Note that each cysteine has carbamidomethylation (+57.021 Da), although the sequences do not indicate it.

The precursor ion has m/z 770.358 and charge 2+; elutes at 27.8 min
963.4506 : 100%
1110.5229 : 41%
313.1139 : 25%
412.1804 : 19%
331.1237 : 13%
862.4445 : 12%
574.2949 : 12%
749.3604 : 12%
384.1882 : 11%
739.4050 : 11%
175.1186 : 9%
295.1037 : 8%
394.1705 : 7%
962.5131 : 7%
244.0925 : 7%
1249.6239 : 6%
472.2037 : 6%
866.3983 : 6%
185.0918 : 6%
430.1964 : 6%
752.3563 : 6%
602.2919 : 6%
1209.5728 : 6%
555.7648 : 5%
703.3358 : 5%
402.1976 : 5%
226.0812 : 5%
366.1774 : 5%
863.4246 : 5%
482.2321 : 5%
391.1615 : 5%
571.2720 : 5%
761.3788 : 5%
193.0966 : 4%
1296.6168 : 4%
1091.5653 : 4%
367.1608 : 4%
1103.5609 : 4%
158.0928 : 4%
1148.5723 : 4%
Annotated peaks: y1 175.1186 | y6 574.2949 | y7 703.3358 | y8 866.3983 | y9 963.4506 | y9^2 482.2321 | y10 1110.5229 | y10^2 555.7648 | y11 1209.5728 | y12 1296.6168 | b2 244.0925 | b3 331.1237 | b4 430.1964 | y1-NH3 158.0928 | b2-H2O 226.0812 | b3-H2O 313.1139 | b4-H2O 412.1804 | a4 402.1976 | int(SP) 185.0918
Suggested sequence: ENSVFPYESPAGSR (0.99)
Mods: none | Elemental formula: C67H98N18O24 | Bond coverage: 8 of 13 | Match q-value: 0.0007 | Precursor neutral mass: 1538.701 Da | Residues the ladder does not order: E1-N2, S9-S13

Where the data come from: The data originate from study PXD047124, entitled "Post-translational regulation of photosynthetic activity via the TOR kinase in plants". The sample was prepared from Nicotiana benthamiana. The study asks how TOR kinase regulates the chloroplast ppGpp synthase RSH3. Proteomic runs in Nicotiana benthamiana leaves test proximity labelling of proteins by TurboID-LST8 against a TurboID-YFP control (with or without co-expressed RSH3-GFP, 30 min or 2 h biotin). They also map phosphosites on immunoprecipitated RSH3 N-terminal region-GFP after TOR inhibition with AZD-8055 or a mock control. Agroinfiltrated leaves; biotin-labelled proteins enriched on streptavidin beads, or GFP-fusions immunoprecipitated with anti-GFP nanobody beads; on-bead or S-trap trypsin digestion; C18 nanoLC, Q Exactive Plus positive mode, top-10 DDA. Protease used: trypsin. The fragments were produced by HCD.